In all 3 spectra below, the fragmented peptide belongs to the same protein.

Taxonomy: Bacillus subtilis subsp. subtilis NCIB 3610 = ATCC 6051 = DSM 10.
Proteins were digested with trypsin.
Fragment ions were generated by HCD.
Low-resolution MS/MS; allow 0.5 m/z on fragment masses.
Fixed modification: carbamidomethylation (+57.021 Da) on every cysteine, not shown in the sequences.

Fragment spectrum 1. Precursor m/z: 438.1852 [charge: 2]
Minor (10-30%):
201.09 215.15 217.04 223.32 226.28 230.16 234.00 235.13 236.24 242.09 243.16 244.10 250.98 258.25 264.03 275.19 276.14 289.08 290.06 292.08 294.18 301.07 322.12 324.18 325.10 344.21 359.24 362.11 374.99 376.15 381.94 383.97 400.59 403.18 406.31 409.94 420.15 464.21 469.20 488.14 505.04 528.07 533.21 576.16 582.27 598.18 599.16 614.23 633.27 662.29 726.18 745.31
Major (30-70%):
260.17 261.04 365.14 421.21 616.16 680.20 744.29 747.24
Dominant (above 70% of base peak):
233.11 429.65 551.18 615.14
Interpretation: MESYAM[Oxidation]K (99%)
Fragment annotation: 294.18 [y2 +M[Oxidation]K] | 365.14 [y3 +A] | 615.14 [y5 +SY] | 744.29 [y6 +E] | 261.04 [b2 +ME] | 582.27 [b5 +SYA] | 598.18 [y5-NH3] | 233.11 [a2] | 616.16 [y5 iso1] | 745.31 [y6 iso1]

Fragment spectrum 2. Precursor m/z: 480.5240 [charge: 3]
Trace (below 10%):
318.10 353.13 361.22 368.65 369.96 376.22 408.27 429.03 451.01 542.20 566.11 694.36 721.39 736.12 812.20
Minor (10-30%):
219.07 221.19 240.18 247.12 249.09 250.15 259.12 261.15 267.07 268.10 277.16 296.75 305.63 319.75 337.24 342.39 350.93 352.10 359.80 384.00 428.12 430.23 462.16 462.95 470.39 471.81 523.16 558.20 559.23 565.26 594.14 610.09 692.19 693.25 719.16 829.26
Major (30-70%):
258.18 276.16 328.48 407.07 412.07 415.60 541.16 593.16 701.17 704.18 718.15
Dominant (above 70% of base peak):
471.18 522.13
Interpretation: EYHECQADMEK (98%)
Fragment annotation: 276.16 [y2 +EK] | 407.07 [y3 +M] | 522.13 [y4 +D] | 593.16 [y5 +A] | 361.22 [y6^2 +Q] | 412.07 [b3-H2O] | 541.16 [b4-H2O] | 701.17 [b5-H2O] | 829.26 [b6-H2O] | 523.16 [y4 iso1] | 542.20 [b4-H2O iso1] | 594.14 [y5 iso1]

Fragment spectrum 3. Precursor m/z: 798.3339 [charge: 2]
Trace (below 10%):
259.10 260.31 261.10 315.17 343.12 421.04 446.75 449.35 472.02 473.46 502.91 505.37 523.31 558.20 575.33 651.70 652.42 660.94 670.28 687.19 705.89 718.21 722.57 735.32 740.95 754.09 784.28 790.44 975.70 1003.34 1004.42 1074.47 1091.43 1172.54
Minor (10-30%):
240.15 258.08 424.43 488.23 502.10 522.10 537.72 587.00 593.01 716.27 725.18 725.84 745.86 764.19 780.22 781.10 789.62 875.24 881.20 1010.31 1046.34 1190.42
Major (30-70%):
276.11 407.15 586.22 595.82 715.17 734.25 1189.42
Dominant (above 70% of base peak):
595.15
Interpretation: REYHECQADMEK (99%)
Fragment annotation: 276.11 [y2 +EK] | 407.15 [y3 +M] | 522.10 [y4 +D] | 881.20 [y7 +CQA] | 1010.31 [y8 +E] | 586.22 [b4] | 715.17 [b5 +E] | 875.24 [b6 +C] | 1003.34 [b7 +Q] | 502.10 [b7^2] | 1074.47 [b8 +A] | 537.72 [b8^2] | 1189.42 [b9 +D] | 595.15 [b9^2] | 725.18 [b11^2 +ME] | 421.04 [a3] | 558.20 [a4] | 687.19 [a5] | 1046.34 [a8] | 258.08 [a2 or y2-H2O] | 716.27 [b5 iso1] | 1190.42 [b9 iso1]

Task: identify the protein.
Phage shock protein A homolog (ydjF, P54617).

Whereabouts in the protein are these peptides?
REYHECQADMEK (59-70), EYHECQADMEK (60-70), MESYAMK (71-77).

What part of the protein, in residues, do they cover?
Of the 227 residues in the protein, the peptides cover 19, or 8%.